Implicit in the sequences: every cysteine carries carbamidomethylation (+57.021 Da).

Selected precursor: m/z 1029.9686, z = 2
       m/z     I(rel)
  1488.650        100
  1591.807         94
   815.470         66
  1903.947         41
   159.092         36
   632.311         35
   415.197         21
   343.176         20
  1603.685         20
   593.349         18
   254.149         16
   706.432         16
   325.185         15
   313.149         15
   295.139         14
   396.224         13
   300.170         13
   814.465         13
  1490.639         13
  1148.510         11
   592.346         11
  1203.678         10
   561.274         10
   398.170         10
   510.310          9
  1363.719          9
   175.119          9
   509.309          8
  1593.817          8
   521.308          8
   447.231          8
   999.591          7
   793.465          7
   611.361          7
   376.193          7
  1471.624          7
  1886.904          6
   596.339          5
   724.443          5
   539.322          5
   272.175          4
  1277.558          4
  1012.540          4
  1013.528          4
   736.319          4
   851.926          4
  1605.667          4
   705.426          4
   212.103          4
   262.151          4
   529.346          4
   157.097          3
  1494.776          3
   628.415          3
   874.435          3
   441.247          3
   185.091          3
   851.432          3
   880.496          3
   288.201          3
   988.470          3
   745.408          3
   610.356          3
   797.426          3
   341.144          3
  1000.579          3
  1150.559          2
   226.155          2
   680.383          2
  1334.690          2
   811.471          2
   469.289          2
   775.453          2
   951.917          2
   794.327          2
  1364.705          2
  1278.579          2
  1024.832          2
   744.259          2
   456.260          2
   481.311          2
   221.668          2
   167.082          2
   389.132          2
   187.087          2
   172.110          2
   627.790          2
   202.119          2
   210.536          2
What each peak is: 175.119 y1; 262.151 y2; 376.193 y3; 447.231 y4; 561.274 y5; 632.311 y6; 874.435 y8; 1148.510 y10; 1277.558 y11; 1488.650 y13; 1603.685 y14; 951.917 y16++; 157.097 b1; 343.176 b2; 456.260 b3; 1471.624 y13-NH3; 736.319 y13-NH3++; 341.144 internal PNE; 415.197 internal WLD; 744.259 internal PNECNE; 159.092 immonium W
Rank 1: [Carbamyl]-IWLDPNECNEIANANSR (0.90)
Formula: C85H131N27O31S | Monoisotopic mass: 2057.9225 Da | Mass error: +0.1 ppm | Intensity explained: 35% | Source protein: Ribosomal protein L19 (NEMVEDRAFT_v1g248539, A7T1P0) | Residues: 22-38 | Protein's organism: Nematostella vectensis | Observed mass: 2057.923 Da

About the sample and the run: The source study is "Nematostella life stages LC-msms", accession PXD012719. Source species: Nematostella vectensis. The digest was prepared with trypsin. The instrument was Q Exactive. The peak lists were processed by MaxQuant, which moves fragments of known charge to their 1+ m/z.